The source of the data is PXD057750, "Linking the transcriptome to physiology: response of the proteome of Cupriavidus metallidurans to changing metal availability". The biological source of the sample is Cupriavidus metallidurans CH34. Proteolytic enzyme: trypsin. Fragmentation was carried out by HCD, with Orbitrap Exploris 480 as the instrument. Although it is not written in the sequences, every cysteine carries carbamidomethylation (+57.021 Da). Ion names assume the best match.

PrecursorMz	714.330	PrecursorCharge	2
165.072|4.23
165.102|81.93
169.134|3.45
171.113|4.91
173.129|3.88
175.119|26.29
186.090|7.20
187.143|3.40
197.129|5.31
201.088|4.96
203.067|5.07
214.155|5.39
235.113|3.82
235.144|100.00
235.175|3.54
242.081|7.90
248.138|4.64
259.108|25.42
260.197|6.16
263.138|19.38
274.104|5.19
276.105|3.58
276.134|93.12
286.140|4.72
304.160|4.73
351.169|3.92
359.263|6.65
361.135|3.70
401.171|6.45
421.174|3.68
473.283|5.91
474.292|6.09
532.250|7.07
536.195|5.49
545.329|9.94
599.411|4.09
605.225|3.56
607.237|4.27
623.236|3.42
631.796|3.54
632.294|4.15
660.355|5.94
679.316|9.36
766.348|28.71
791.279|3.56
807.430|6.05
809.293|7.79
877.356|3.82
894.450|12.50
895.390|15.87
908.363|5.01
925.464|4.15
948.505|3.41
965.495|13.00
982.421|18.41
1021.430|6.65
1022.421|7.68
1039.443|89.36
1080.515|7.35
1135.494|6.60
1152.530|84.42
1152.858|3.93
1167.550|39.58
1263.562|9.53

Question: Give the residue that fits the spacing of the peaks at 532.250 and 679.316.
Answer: The step is 147.066; phenylalanine (F) has residue mass 147.068 and matches it.

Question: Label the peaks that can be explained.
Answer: 175.119 -> y1+ | 304.160 -> y2+ | 532.250 -> y4+ | 679.316 -> y5+ | 766.348 -> y6+ | 895.390 -> y7+ | 982.421 -> y8+ | 1039.443 -> y9+ | 1152.530 -> y10+ | 276.134 -> b2+ | 1021.430 -> y9-H2O+ | 1022.421 -> y9-NH3+ | 1135.494 -> y10-NH3+ | 1263.562 -> y11-NH3+ | 631.796 -> y11-H2O++ | 259.108 -> b2-NH3+ | 248.138 -> a2+ | 171.113 -> int IG | 274.104 -> int GSE | 361.135 -> int GSES | 632.294 -> y11-H2O++ isotope

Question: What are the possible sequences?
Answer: FQIGSESFNNER (0.99)

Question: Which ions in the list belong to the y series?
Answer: y1, y2, y4, y5, y6, y7, y8, y9 and y10.

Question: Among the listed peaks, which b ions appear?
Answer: b2.

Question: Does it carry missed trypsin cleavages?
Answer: None.

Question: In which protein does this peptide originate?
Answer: Periplasmic L-asparaginase II (ansB, Q1LN10), residues 102 to 113.